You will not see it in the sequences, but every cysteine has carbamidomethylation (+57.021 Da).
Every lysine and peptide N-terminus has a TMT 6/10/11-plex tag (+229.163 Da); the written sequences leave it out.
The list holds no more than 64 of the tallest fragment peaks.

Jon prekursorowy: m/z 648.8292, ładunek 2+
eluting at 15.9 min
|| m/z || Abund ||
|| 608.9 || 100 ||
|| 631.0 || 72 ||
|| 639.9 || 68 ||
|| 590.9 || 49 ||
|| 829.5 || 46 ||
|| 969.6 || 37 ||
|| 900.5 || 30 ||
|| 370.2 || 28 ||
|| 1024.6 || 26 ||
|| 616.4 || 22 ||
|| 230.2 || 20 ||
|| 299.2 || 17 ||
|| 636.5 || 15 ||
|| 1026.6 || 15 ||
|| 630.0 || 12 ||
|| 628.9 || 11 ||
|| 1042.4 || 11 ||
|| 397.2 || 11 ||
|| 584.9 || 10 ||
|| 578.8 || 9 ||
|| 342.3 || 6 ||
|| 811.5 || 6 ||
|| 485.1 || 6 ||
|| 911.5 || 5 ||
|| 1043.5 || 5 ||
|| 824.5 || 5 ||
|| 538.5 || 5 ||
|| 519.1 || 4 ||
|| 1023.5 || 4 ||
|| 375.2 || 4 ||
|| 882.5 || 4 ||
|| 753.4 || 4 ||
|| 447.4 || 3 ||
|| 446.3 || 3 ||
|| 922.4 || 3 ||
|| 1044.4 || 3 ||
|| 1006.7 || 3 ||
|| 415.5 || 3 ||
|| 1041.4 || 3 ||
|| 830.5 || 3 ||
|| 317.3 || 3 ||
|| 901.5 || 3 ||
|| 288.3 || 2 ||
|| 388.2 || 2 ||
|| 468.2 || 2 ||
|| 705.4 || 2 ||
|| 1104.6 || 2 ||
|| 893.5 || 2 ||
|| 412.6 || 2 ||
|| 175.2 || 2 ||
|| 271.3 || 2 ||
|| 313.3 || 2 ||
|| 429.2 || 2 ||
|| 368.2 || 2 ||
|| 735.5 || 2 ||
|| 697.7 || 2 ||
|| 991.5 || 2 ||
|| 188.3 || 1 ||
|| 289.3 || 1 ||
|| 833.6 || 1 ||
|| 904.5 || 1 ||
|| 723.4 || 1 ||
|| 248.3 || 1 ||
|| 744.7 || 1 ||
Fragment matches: y1 (175.2), y2-NH3 (271.3), y2 (288.3), b2-H3PO4 (370.2), y3 (375.2), b1 (397.2), y8++ (415.5), y4 (446.3), b2 (468.2), b4-H3PO4 (538.5), b4 (636.5), p-H2O++ (639.9), b5-H2O (705.4), b5 (723.4), b6-H3PO4 (753.4), y8-H2O (811.5), b7-H3PO4 (824.5), y8 (829.5), y8 iso1 (830.5), y9-H2O (882.5), y9 (900.5), y9 iso1 (901.5), b7-H2O (904.5), b8-H3PO4 (911.5), b7 (922.4), b8-H2O (991.5), b9-H3PO4 (1024.6), b9-H2O (1104.6)
Putative IDs:
  S[Phospho]APASQASLR (very high)
Elemental formula: C48[13C]4H91N15[15N]O20P | Theoretical neutral mass: 1295.6438 Da | Error: +0.1 ppm | Explained intensity: 39% | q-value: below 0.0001 | Protein match: Nuclear mitotic apparatus protein 1 (NUMA1, Q14980) | Neutral mass: 1295.644 Da | Residues the ladder does not order: P3-A4

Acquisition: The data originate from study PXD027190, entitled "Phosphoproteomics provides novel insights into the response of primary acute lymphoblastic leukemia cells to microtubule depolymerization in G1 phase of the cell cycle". This sample is of Homo sapiens origin. The study asks which protein expression and phosphorylation changes follow microtubule depolymerization by vincristine in G1-phase primary acute lymphoblastic leukemia cells. Elutriated G1 cells were treated with vehicle or vincristine for 12 h, with or without palbociclib pretreatment to block death induction, in biological triplicate and measured by TMT-multiplexed phosphoproteomics and total proteomics. The sample: strain: ALL-5 primary acute lymphoblastic leukemia cells; material: cells (G1 phase, elutriated); health: acute lymphoblastic leukemia; medium: Iscove's Modified Dulbecco's Medium with supplements; extract: phosphopeptide enriched (TiO2 and Fe-NTA). Proteolysis was carried out with trypsin. Analysis was carried out on Orbitrap Fusion Lumos. Fragment masses are of low resolution, good to about 0.5 m/z.